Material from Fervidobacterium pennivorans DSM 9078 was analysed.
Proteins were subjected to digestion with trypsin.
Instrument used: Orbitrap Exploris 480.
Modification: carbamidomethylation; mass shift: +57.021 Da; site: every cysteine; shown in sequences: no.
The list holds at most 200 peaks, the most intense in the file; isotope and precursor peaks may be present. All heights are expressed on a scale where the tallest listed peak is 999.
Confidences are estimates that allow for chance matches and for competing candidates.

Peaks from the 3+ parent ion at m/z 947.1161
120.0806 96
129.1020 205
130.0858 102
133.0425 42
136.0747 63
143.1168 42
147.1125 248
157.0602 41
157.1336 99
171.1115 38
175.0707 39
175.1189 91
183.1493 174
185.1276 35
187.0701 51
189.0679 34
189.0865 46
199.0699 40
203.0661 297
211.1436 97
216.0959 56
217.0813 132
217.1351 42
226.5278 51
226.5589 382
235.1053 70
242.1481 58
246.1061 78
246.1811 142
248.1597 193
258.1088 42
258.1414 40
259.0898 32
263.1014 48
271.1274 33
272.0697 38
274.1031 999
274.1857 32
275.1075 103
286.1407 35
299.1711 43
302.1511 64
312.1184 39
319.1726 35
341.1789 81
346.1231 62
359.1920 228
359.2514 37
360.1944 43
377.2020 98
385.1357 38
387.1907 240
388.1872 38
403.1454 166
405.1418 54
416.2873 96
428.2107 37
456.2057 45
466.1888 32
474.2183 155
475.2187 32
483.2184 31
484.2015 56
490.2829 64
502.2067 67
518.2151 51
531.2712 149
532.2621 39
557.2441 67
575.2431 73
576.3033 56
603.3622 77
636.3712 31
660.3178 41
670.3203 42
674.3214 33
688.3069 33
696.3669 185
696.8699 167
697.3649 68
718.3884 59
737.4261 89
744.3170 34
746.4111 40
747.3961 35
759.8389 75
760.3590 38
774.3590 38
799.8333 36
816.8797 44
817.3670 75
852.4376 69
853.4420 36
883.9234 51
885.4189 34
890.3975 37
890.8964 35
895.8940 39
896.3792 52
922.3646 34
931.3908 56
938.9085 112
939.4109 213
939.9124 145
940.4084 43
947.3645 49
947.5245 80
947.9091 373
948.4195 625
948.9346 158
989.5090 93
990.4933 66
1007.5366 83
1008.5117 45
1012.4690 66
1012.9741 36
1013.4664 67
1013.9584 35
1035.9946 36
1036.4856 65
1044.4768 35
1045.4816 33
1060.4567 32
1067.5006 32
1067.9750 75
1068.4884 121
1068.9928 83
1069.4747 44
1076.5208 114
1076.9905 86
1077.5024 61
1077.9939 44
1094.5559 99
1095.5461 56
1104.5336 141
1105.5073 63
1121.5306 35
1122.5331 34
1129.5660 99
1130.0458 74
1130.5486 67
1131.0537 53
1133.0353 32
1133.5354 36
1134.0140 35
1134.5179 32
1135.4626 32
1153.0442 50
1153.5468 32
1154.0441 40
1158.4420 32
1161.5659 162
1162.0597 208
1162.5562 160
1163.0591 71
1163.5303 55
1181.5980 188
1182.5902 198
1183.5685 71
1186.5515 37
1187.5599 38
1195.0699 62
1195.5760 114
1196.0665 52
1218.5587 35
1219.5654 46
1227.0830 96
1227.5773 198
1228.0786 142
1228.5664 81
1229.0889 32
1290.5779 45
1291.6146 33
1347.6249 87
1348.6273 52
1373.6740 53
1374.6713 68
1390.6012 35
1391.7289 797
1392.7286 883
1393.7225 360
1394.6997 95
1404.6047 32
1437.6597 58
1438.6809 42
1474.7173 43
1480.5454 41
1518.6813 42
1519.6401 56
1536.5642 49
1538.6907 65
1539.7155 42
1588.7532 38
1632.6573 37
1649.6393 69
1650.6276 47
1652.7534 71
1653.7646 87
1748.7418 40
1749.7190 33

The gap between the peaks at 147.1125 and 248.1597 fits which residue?
Spacing 101.0472 -> threonine (T), residue mass 101.0477.

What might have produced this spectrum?
SDAIMGIQEELNTSNNEM[Oxidation]KDLLETK
Confidence in the match: confident

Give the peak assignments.
129.1020 y1-H2O, 130.0858 y1-NH3, 147.1125 y1, 175.0707 a2, 203.0661 b2, 246.1061 a3, 248.1597 y2, 274.1031 b3, 275.1075 b3 isotope, 299.1711 internal GIQ, 302.1511 internal IMG, 359.1920 y3-H2O, 360.1944 y3-H2O isotope, 377.2020 y3, 387.1907 b4, 428.2107 internal GIQE, 490.2829 y4, 557.2441 b6-H2O, 575.2431 b6, 603.3622 y5, 670.3203 b7-H2O, 718.3884 y6, 1012.4690 y17++, 1012.9741 y17++ isotope, 1067.5006 y18-H2O++, 1067.9750 y18-NH3++, 1076.5208 y18++, 1133.0353 y19++, 1133.5354 y19++ isotope, 1153.0442 y20-NH3++, 1153.5468 y20-NH3++ isotope, 1154.0441 y20-NH3++ 2nd isotope, 1161.5659 y20++, 1162.0597 y20++ isotope, 1162.5562 y20++ 2nd isotope, 1163.0591 y20++ 3rd isotope, 1187.5599 b11, 1195.0699 y21-CH4SO++, 1195.5760 y21-CH4SO++ isotope, 1218.5587 y21-NH3++, 1219.5654 y10-NH3, 1227.0830 y21++, 1227.5773 y21++ isotope, 1228.0786 y21++ 2nd isotope, 1437.6597 y12, 1652.7534 y14, 1653.7646 y14 isotope

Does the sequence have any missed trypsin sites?
Yes; the enzyme missed 1, after K19.

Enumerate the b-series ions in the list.
b2, b3, b4, b6 and b11.

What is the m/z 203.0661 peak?
mz=203.0661; ion=b2; description=the first 2 residues (SD), charge 1+

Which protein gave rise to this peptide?
S-layer protein (Ferpe_1923, H9UEM9), residues 227 to 251.